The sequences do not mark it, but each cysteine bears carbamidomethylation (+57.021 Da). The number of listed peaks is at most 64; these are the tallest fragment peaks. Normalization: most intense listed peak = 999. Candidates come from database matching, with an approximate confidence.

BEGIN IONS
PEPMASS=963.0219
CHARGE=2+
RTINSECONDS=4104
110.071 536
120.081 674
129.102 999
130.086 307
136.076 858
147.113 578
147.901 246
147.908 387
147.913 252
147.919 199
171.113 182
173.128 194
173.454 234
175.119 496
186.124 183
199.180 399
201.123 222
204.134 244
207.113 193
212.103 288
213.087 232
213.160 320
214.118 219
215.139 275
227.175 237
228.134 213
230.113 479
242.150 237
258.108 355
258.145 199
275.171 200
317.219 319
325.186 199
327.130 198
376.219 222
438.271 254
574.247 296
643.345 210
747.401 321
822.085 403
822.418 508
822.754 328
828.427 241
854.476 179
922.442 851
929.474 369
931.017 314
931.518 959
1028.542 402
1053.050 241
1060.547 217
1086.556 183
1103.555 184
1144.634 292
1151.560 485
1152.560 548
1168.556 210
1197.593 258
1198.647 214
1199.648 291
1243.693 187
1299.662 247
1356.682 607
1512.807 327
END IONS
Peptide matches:
  ILQTIGNFSEYTALQVK (probable)
PTMs: none; Matched intensity: 25%; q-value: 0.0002; Source protein: Crossover junction endodeoxyribonuclease RuvC (ruvC, A0AA86AR91)
Peak identities: Imm-F at 120.081; y1-H2O at 129.102; y1-NH3 at 130.086; Imm-Y at 136.076; y1 at 147.113; a2 at 199.180; b2 at 227.175; b4-H2O at 438.271; b10-NH3 at 1086.556; y11 at 1299.662; y12 at 1356.682
Further peaks fit a co-eluting peptide: SSTSM[+15.9949]SADGPMNLYNAVNVAINKETAGK (3+), giving y2 at 204.134; y3 at 275.171; y4 at 376.219; y7 at 747.401; y9 at 931.518; y11 at 1144.634; y12 at 1243.693

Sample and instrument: Species listed for the study: Sulfurospirillum multivorans and Sulfurospirillum cavolei NBRC 109482. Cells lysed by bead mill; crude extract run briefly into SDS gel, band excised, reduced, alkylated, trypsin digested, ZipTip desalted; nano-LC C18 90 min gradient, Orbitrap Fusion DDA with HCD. Recorded for this sample: material: cells; extract: crude extract, short SDS gel cleanup. The protease used was trypsin. Spectra were recorded on Orbitrap Fusion using HCD fragmentation.